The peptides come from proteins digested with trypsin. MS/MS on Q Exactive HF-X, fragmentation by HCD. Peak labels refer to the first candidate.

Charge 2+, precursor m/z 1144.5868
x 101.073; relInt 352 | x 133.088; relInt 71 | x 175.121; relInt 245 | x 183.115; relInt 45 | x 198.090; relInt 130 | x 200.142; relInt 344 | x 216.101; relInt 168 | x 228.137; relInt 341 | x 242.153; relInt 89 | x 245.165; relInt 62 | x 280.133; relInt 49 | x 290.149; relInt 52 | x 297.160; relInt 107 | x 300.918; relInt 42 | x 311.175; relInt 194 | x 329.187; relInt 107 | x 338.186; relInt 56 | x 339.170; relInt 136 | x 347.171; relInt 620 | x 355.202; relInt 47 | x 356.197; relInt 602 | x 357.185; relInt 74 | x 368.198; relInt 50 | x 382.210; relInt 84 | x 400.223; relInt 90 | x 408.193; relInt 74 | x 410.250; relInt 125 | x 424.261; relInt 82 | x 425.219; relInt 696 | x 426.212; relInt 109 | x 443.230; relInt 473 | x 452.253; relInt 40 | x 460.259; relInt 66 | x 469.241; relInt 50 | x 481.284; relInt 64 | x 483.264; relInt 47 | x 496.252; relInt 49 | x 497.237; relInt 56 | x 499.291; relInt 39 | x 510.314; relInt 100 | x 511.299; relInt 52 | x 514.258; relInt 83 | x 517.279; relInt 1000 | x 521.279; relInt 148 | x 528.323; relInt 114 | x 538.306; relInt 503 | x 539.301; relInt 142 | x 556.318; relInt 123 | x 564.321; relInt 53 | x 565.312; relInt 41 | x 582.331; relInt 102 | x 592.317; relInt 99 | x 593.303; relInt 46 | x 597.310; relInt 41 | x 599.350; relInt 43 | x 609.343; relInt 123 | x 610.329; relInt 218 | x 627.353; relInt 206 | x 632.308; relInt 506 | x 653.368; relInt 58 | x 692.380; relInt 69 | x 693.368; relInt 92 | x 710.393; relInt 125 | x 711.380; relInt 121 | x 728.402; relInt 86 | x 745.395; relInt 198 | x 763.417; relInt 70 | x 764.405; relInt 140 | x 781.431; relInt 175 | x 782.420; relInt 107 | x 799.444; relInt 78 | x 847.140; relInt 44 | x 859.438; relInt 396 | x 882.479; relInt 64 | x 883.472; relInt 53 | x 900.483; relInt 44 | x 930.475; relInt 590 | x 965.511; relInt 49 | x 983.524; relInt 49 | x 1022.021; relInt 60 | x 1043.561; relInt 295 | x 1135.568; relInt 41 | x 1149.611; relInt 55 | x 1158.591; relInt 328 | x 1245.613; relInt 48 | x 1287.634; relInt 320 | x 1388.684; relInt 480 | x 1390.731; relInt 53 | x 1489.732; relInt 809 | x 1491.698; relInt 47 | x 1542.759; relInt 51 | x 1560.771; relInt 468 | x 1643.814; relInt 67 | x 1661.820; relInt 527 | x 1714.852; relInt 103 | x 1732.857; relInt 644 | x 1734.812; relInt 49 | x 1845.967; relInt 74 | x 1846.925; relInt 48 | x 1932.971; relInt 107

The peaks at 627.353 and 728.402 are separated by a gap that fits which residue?
The gap equals 101.049 and corresponds to threonine (T), which has a residue mass of 101.048.

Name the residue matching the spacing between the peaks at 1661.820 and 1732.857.
A difference of 71.037 is observed; it matches alanine (A), residue mass 71.037.

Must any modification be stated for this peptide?
Negative.

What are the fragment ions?
175.121 is y1+ | 290.149 is y2+ | 347.171 is y3+ | 460.259 is y4+ | 517.279 is y5+ | 632.308 is y6+ | 745.395 is y7+ | 859.438 is y8+ | 930.475 is y9+ | 1043.561 is y10+ | 1158.591 is y11+ | 1287.634 is y12+ | 1388.684 is y13+ | 1489.732 is y14+ | 1560.771 is y15+ | 1661.820 is y16+ | 1732.857 is y17+ | 1932.971 is y19+ | 228.137 is b2+ | 356.197 is b3+ | 443.230 is b4+ | 556.318 is b5+ | 627.353 is b6+ | 728.402 is b7+ | 799.444 is b8+ | 900.483 is b9+ | 1245.613 is b12+ | 1542.759 is y15-H2O+ | 1643.814 is y16-H2O+ | 1714.852 is y17-H2O+ | 1022.021 is y20-H2O++ | 338.186 is b3-H2O+ | 339.170 is b3-NH3+ | 425.219 is b4-H2O+ | 538.306 is b5-H2O+ | 609.343 is b6-H2O+ | 610.329 is b6-NH3+ | 710.393 is b7-H2O+ | 711.380 is b7-NH3+ | 781.431 is b8-H2O+ | 782.420 is b8-NH3+ | 882.479 is b9-H2O+ | 983.524 is b10-H2O+ | 200.142 is a2+ | 528.323 is a5+ | 198.090 is QS-H2O internal | 216.101 is QS internal | 242.153 is LQ internal | 311.175 is LQS-H2O internal | 329.187 is LQS internal | 400.223 is QSIA internal | 101.073 is immonium Q

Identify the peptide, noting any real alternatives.
NLQSIATATTEDIANIDGIGDR (near certain)

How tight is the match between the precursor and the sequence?
That is an error of +13.0 ppm, since the calculated m/z is 1144.5719.